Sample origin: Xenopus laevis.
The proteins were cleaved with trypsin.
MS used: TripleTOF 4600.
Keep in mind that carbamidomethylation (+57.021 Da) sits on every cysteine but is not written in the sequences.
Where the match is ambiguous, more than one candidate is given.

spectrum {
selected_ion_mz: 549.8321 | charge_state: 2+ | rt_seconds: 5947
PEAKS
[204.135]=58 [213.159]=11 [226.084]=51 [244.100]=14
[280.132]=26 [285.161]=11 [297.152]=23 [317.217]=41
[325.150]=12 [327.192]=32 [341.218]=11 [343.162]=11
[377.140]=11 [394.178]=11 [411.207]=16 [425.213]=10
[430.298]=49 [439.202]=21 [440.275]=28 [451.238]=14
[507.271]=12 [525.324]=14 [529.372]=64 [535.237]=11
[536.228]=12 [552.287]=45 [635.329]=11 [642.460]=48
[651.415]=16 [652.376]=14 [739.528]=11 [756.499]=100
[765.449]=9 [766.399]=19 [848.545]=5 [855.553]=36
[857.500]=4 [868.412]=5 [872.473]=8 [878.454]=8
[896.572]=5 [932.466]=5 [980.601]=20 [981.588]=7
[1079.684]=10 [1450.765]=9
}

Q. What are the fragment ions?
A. 204.135 (y2+) | 213.159 (LV internal) | 226.084 (b2-H2O+) | 317.217 (y3+) | 325.150 (b3-H2O+) | 343.162 (b3+) | 430.298 (y4+) | 439.202 (b4-H2O+) | 529.372 (y5+) | 552.287 (b5-H2O+) | 642.460 (y6+) | 756.499 (y7+) | 855.553 (y8+)

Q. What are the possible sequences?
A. ENVNLVLLGK
Probability correct: 0.99

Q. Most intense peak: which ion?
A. The identity of the m/z 756.499 peak is y7+: the last 7 residues (NLVLLGK), charge 1+.

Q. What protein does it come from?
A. Electron transfer flavoprotein subunit beta (etfb.S, Q6PBB7), residues 114 to 123.

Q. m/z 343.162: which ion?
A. Peak at m/z 343.162, assigned b3+: the first 3 residues (ENV), charge 1+.